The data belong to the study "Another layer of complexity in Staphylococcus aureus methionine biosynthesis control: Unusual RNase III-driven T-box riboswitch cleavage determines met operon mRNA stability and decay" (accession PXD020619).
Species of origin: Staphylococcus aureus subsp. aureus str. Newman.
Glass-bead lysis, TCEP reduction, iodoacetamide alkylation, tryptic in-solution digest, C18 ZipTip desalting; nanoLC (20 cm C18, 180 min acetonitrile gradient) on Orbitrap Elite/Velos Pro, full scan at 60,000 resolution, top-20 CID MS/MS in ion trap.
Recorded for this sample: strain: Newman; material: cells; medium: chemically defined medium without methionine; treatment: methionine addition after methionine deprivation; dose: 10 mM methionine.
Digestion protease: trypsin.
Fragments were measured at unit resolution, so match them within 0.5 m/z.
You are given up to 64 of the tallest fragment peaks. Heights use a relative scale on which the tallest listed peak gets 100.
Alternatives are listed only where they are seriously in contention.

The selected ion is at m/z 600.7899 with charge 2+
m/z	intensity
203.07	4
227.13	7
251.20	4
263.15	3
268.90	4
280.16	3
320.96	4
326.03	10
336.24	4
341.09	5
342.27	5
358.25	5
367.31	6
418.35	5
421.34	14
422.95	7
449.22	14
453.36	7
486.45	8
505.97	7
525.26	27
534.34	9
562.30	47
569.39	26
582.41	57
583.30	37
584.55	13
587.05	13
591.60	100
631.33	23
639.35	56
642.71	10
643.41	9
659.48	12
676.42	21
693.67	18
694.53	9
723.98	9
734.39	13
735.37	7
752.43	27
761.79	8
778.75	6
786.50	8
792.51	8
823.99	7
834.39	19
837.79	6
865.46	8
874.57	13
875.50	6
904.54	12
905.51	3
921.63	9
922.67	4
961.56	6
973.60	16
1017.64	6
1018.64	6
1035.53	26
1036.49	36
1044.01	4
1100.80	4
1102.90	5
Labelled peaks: 591.60 -> precursor-H2O++; 639.35 -> y6; 562.30 -> b5; 1036.49 -> y10-NH3; 752.43 -> y7; 525.26 -> y5; 1035.53 -> b10; 676.42 -> b6; 834.39 -> b8; 449.22 -> b4; 421.34 -> a4; 734.39 -> y7-H2O; 904.54 -> b9-NH3 or y9-H2O; 921.63 -> b9; 534.34 -> a5; 865.46 -> y8; 1018.64 -> b10-NH3; 367.31 -> y3; 1017.64 -> b10-H2O; 922.67 -> b9 isotope; 336.24 -> b3; 251.20 -> a2; 263.15 -> y2-NH3; 280.16 -> y2
Top candidate: FMGILNGTSNF [0.99]
PTMs: none
Chemical formula: C54H81N13O16S
Calculated mass: 1199.5645 Da
Error: +0.6 ppm
Bonds covered: 7 of 10
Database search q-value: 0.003
Specificity: one end was not made by the enzyme